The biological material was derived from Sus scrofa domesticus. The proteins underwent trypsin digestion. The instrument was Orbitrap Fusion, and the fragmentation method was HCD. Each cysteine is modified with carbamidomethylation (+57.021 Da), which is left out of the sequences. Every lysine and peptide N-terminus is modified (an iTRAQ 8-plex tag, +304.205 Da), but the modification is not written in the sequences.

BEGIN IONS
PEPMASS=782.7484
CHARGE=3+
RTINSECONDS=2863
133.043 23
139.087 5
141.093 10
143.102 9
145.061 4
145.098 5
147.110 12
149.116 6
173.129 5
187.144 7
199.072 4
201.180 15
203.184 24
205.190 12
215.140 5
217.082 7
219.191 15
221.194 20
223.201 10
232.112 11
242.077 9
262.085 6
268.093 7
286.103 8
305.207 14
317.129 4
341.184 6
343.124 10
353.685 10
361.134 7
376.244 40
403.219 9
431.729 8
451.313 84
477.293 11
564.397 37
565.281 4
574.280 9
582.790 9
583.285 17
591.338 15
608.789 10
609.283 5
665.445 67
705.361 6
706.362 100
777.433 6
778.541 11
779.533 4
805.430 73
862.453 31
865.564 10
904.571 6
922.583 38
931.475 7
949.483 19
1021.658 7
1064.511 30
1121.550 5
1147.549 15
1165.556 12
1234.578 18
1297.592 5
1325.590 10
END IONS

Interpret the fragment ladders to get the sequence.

With a charge of 3+, the precursor at m/z 782.7484 amounts to 2345.223 Da as a neutral molecule.

y-ion ladder, read starting at the C-terminus, from H2O plus a proton (19.018):
y1 451.313: +432.295 = K(+304.21)
y2 564.397: +113.084 = L/I
y3 665.445: +101.048 = T
y5 865.564: +200.119 = maybe L/I + S, or T + V; order not shown
y6 922.583: +57.019 = G
y7 1021.658: +99.075 = V
Delta mass, final y ion to intact peptide (MH+): 1324.57 = a stretch that the mass alone does not identify

b series, N-terminal residue first, counted from a proton (1.007):
b1 376.244: +375.237 = A with the terminal +304.21
b2 477.293: +101.049 = T
b3 591.338: +114.045 = N
b4 706.362: +115.024 = D
b5 805.430: +99.068 = V
b6 862.453: +57.023 = G
b7 949.483: +87.030 = S
b8 1064.511: +115.028 = D
b9 1165.556: +101.045 = T
b10 1325.590: +160.034 = C(+57.02)

Result: ATNDVGSDTCVG<gap 200.119>TLK, incomplete where a mass is shown. Mass does not tell L from I, so L stands for either.

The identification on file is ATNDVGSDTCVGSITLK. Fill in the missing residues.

SI weighs 200.116, for the gap of 200.119.
The whole peptide comes to 2345.236 Da, against 2345.223 measured.

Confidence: firm
Identified fragments:
* 451.313 = y1
* 564.397 = y2
* 665.445 = y3
* 865.564 = y5
* 922.583 = y6
* 1021.658 = y7
* 376.244 = b1
* 477.293 = b2
* 591.338 = b3
* 706.362 = b4
* 805.430 = b5
* 862.453 = b6
* 949.483 = b7
* 1064.511 = b8
* 1165.556 = b9
* 1325.590 = b10
* 904.571 = y6-H2O
* 931.475 = b7-H2O
* 1147.549 = b9-H2O
* 777.433 = a5
* 1297.592 = a10
* 145.061 = int GS
* 199.072 = int DT-H2O
* 217.082 = int DT
* 262.085 = int TC
* 361.134 = int GSDT
* 133.043 = immonium C(cam)